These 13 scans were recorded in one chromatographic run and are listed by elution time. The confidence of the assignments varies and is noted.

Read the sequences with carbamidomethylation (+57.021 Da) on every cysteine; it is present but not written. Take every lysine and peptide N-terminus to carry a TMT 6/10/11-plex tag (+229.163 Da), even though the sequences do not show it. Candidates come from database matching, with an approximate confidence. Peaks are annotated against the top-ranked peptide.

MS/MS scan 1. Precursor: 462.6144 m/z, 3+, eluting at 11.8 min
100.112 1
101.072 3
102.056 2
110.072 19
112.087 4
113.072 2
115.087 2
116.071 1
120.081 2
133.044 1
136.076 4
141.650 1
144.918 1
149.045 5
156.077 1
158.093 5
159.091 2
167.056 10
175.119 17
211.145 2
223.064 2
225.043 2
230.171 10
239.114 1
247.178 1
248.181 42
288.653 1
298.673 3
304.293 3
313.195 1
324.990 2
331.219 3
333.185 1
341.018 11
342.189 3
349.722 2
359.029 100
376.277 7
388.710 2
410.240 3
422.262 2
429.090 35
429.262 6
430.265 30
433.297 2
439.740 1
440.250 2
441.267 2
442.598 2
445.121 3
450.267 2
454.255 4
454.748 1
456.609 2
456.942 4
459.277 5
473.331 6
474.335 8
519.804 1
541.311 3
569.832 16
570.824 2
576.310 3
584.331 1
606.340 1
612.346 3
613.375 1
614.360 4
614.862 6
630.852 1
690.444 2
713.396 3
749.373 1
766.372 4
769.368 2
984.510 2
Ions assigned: no ion series assigned
Interpretation: not identified

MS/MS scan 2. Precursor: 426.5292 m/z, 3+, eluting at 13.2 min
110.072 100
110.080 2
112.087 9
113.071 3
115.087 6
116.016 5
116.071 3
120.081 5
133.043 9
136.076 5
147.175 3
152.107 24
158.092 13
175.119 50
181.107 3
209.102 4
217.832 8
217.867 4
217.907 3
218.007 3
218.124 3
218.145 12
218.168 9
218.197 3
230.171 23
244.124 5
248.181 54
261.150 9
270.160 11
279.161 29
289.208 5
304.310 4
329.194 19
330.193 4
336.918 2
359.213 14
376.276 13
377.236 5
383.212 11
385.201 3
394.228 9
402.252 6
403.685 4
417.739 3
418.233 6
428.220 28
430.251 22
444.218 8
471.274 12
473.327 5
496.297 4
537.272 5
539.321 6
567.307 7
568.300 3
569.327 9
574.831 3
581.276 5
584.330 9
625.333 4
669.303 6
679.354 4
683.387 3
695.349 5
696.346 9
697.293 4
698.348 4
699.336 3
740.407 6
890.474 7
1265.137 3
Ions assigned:
175.12	y1
329.19	y3
444.22	y4
581.28	y5
377.24	b1
537.27	b2
697.29	b3
158.09	y1-NH3
669.30	a3
110.07	immonium H
112.09	immonium R-NH3
120.08	immonium F
133.04	immonium C(cam)
230.17	cleaved tag
Interpretation: FCCHDGPR
Estimated confidence: likely, 80%
Alternatives: other (unlikely, 20%)

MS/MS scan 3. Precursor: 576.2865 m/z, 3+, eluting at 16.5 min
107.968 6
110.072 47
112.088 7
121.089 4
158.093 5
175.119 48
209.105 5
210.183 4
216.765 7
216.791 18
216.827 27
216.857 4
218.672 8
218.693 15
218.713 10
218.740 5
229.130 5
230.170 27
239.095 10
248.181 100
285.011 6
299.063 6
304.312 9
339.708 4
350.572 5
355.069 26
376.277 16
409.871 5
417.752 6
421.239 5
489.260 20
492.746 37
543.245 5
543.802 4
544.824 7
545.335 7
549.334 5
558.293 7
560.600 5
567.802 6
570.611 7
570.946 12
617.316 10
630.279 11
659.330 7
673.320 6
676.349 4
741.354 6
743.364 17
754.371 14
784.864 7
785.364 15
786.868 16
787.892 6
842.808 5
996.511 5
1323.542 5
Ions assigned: no ion series assigned
Interpretation: unidentified

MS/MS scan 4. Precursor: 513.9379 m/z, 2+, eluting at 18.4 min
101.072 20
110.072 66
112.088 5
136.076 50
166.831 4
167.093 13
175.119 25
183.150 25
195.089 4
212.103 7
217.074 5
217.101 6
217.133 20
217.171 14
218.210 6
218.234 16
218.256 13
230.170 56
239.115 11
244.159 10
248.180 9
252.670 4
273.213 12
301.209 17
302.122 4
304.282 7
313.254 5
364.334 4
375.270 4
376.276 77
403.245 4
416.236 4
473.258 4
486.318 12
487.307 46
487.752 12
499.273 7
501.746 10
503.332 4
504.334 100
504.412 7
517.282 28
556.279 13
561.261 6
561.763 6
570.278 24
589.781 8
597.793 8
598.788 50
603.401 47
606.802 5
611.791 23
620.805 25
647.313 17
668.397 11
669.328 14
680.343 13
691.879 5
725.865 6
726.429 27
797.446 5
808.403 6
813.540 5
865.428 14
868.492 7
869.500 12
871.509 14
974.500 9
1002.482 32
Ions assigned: no ion series assigned
Interpretation: unassigned
Several fragments fit a peptide of similar m/z: EGTYQGHHTPIVQK [z=4] - y1 376.28, b2 416.24, y2 504.33, b3 517.28, y3 603.40, b4 680.34, b5 808.40, y5 813.54, b6 865.43, b7 1002.48

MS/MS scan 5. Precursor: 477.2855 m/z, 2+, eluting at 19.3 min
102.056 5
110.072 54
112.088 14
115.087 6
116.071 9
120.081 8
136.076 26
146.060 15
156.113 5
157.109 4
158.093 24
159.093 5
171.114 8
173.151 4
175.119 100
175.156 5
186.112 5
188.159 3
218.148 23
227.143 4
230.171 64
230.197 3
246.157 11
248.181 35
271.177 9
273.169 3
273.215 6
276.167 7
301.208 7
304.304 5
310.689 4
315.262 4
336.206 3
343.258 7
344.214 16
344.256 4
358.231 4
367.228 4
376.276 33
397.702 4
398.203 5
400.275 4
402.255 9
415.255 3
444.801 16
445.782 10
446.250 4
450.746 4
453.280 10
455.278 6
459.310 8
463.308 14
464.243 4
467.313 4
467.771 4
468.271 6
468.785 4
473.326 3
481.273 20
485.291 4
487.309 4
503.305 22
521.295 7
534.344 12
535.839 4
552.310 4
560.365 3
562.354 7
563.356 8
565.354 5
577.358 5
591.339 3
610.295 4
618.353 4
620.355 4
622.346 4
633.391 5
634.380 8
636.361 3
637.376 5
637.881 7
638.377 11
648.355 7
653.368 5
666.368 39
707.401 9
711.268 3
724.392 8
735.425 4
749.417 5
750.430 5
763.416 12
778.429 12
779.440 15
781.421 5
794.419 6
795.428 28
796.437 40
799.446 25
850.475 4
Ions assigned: no ion series assigned
Interpretation: no confident match

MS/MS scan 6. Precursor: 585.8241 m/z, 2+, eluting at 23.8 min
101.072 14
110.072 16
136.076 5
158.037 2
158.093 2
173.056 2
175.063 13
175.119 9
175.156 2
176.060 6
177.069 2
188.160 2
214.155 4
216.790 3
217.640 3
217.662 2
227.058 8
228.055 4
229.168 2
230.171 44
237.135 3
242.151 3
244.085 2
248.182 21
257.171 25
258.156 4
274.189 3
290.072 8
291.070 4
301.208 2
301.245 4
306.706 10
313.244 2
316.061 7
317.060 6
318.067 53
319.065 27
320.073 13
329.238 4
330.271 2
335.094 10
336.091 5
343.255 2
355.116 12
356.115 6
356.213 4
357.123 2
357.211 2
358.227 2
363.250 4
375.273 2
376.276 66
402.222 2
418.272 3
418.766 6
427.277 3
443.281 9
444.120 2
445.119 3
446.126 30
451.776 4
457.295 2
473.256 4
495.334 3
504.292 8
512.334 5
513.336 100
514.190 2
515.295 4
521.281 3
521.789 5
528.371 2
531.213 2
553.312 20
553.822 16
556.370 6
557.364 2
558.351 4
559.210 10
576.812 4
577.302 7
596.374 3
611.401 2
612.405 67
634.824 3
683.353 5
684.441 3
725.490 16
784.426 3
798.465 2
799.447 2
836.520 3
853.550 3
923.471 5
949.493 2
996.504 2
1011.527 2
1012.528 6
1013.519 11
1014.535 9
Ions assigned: no ion series assigned
Interpretation: unassigned

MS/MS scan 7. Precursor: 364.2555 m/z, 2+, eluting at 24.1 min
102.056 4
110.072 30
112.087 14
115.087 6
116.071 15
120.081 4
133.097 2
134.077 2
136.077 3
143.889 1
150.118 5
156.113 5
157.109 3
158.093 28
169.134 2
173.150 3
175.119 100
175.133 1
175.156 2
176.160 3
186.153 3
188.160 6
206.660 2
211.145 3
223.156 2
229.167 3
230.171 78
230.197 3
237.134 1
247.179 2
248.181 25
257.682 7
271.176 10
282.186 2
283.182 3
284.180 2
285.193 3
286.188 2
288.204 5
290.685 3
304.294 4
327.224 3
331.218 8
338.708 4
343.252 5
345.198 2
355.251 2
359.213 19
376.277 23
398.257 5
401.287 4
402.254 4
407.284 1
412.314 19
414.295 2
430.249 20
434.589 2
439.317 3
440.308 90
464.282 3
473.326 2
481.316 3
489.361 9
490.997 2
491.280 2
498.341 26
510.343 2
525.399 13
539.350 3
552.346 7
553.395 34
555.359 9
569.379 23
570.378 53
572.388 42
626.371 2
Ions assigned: no ion series assigned
Interpretation: no confident match

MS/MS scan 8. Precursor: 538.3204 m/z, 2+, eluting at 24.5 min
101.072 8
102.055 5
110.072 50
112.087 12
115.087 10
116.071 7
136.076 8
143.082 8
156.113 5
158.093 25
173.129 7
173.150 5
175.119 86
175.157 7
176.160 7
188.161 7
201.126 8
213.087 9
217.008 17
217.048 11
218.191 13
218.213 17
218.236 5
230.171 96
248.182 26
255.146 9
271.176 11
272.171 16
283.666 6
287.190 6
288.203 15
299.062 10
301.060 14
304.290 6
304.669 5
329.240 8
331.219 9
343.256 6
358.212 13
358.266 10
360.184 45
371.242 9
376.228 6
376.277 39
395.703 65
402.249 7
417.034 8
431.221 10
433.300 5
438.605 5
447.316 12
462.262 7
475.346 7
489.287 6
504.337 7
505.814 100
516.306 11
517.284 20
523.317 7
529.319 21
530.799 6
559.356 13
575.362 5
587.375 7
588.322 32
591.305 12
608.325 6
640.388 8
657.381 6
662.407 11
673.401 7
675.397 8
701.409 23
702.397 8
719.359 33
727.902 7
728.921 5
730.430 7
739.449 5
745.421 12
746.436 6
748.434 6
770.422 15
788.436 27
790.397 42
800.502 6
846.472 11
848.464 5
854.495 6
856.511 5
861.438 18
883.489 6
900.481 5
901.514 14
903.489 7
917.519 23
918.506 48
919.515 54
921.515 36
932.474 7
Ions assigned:
175.12	y1
288.20	y2
559.36	y5
745.42	y7
331.22	b1
517.28	b3
588.32	b4
701.41	b5
788.44	b6
901.51	b7
158.09	y1-NH3
271.18	y2-NH3
358.21	y3-NH3
770.42	b6-H2O
489.29	a3
529.32	precursor-H2O++
102.06	immonium E
112.09	immonium R-NH3
230.17	cleaved tag
Interpretation: TGEAISLR
Estimated confidence: likely, 75%
Alternatives: other (unlikely, 25%)

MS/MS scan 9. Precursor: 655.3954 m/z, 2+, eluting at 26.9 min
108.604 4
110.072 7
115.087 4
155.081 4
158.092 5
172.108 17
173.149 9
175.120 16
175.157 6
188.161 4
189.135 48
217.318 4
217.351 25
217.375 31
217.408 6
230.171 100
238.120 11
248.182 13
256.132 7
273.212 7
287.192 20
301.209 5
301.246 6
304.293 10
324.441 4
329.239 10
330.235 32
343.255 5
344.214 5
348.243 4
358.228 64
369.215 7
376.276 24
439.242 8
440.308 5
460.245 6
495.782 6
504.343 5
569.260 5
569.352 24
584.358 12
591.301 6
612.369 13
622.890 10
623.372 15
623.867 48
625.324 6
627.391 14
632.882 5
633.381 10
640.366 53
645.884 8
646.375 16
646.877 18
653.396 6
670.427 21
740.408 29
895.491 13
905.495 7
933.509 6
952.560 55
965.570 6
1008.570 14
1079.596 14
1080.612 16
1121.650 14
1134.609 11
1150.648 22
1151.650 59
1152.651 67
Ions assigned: no ion series assigned
Interpretation: none found

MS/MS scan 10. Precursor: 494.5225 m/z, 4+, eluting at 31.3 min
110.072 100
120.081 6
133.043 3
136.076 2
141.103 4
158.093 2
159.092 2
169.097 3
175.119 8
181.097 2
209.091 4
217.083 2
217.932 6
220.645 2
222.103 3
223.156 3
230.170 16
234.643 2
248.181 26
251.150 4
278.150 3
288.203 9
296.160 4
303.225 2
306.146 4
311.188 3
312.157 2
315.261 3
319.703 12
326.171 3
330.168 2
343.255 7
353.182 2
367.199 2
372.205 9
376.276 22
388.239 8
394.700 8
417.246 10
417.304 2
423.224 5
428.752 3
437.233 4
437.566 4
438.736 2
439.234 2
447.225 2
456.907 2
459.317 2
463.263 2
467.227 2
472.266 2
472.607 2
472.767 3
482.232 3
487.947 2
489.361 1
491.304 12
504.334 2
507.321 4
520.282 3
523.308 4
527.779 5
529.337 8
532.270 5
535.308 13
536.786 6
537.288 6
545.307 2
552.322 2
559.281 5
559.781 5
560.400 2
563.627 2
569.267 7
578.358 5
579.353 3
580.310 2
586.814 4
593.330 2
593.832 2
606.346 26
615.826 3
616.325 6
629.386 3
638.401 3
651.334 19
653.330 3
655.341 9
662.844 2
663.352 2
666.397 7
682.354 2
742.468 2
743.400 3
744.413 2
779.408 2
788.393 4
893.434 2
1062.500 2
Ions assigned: no ion series assigned
Interpretation: no reliable match
Several fragments fit a peptide of similar m/z: GTFAHLSELHCDK [z=4] - y1 376.28, b2 388.24, y2 491.30, b3 535.31, b4 606.35, y3 651.33, b5 743.40, y4 788.39

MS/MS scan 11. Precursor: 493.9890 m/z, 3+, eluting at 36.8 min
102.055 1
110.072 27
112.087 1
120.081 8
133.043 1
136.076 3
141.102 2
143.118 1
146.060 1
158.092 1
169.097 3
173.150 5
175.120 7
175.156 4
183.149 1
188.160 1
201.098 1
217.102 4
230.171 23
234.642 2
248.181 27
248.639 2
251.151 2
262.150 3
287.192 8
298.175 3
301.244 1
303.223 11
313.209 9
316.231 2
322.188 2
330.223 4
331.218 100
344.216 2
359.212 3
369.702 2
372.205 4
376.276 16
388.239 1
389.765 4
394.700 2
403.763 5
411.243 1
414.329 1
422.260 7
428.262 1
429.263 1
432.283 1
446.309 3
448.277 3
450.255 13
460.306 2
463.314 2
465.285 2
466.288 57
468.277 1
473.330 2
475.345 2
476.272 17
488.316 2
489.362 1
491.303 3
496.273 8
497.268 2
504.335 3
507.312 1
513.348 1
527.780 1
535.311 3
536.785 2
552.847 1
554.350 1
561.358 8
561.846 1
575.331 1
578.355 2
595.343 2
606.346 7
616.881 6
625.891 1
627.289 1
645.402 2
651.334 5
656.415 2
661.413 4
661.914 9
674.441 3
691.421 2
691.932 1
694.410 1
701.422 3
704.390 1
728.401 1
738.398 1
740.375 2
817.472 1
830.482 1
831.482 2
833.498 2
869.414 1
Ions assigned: no ion series assigned
Interpretation: none found

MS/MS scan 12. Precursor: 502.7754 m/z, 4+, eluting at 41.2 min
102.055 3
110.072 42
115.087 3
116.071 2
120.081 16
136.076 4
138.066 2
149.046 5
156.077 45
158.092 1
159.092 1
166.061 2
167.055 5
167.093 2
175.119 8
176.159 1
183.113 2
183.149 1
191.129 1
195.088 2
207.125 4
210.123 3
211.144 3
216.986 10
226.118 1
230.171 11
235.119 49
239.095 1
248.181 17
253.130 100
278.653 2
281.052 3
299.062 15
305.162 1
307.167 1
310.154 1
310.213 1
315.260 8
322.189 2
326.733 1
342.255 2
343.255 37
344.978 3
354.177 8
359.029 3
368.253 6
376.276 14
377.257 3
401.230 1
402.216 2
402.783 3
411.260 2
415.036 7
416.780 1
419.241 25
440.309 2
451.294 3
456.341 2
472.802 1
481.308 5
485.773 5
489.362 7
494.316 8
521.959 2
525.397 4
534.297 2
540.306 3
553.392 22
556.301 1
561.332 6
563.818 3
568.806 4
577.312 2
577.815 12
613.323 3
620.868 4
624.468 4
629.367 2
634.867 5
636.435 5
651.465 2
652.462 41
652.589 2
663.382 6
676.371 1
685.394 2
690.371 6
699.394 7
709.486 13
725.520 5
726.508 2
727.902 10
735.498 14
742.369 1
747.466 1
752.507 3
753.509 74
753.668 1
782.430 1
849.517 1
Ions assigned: no ion series assigned
Interpretation: unassigned

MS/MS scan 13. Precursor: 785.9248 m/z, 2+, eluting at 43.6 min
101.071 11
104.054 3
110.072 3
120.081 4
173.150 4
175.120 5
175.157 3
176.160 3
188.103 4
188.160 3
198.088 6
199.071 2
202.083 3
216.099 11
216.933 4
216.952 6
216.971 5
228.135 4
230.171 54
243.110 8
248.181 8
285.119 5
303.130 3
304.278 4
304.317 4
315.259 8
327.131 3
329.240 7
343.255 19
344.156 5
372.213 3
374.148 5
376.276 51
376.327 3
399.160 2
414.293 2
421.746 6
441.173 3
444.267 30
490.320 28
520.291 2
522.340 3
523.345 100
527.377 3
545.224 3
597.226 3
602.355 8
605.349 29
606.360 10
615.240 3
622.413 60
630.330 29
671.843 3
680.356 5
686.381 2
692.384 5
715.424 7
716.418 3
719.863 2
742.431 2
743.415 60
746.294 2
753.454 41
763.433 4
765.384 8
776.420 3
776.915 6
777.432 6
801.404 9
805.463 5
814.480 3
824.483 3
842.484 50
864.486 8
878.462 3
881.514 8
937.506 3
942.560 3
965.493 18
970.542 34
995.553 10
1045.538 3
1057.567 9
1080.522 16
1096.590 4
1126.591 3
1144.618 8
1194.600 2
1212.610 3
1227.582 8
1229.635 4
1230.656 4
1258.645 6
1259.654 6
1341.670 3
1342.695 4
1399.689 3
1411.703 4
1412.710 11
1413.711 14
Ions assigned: no ion series assigned
Interpretation: unidentified

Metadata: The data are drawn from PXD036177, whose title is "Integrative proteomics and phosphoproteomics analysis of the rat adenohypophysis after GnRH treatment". Organism(s): Rattus norvegicus. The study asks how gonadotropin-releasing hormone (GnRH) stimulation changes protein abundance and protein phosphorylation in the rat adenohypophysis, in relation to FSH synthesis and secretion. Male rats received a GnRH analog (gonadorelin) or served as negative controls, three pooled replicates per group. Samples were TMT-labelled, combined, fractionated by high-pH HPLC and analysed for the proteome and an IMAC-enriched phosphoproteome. Sample details: material: adenohypophysis; multiplexed conditions: negative control and GnRH (gonadorelin) treated. Digestion enzyme: trypsin. MS2 spectra: HCD, acquired on Q Exactive HF.